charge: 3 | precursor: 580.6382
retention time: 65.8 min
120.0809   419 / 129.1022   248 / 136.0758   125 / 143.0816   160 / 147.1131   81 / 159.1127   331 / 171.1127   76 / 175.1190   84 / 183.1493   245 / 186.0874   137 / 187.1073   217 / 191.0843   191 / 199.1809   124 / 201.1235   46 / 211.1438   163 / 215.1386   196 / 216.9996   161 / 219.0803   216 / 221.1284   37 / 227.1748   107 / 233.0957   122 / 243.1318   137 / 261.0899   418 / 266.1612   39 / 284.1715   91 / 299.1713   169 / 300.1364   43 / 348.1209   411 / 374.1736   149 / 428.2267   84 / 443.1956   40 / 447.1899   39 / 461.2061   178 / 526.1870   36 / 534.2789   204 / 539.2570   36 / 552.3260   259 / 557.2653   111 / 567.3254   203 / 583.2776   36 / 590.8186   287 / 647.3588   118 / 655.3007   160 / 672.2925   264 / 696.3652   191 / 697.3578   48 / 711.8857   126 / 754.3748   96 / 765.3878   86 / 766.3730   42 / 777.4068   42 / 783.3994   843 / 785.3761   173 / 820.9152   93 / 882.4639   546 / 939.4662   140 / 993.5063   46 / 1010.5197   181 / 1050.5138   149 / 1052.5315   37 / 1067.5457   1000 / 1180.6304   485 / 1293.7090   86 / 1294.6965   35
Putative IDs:
1. VSMEILGQVSETYRK, confident, 99%
Modified residues: none; Molecular formula: C75H126N20O25S; Error: +0.2 ppm; Intensity explained: 75%; Backbone bonds with an ion: 12 of 14; Protein match: Isoleucine--tRNA ligase (ileS, Q8DVD3); Location: 633-647; Measured neutral mass: 1738.893 Da
Fragment annotation:
y1-H2O+	129.1022
immonium Y	136.0758
y1+	147.1131
a2+	159.1127
int LG	171.1127
int GQ	186.0874
b2+	187.1073
int SM-CO	191.0843
int IL-CO	199.1809
int EI-CO	215.1386
int SM	219.0803
int IL	227.1748
int ME-CO	233.0957
int EI	243.1318
int ME	261.0899
y4++	284.1715
int LGQ	299.1713
b3-H2O+	300.1364
int SME	348.1209
int MEI	374.1736
b4+	447.1899
int SMEI	461.2061
y9++	534.2789
y4+	567.3254
y10++	590.8186
y11++	647.3588
y5+	696.3652
y12++	711.8857
y6-H2O+	765.3878
y6-NH3+	766.3730
y13++	777.4068
y6+	783.3994
y14++	820.9152
y7+	882.4639
y8-NH3+	993.5063
y8+	1010.5197
y9-NH3+	1050.5138
y9+	1067.5457
y10+	1180.6304
y11+	1293.7090
Likely also present: LPIGYTKPDSPTFIIDESGHK, 4+, precursor 579.56. Ions: b2+ 211.1438, y4+ 428.2267, y5+ 557.2653, y6+ 672.2925, y7+ 785.3761

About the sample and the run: Sample: Streptococcus mutans serotype C. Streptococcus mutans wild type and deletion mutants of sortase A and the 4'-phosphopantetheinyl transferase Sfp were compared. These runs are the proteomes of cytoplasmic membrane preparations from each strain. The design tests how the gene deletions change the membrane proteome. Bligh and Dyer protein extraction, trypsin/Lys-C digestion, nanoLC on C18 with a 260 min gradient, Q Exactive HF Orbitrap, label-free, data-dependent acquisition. Conditions of this sample: material: cytoplasmic membrane; medium: Terleckyj defined medium; genotype: sfp deletion. Digestion of the proteins employed trypsin. Mass spectrometer: Q Exactive HF.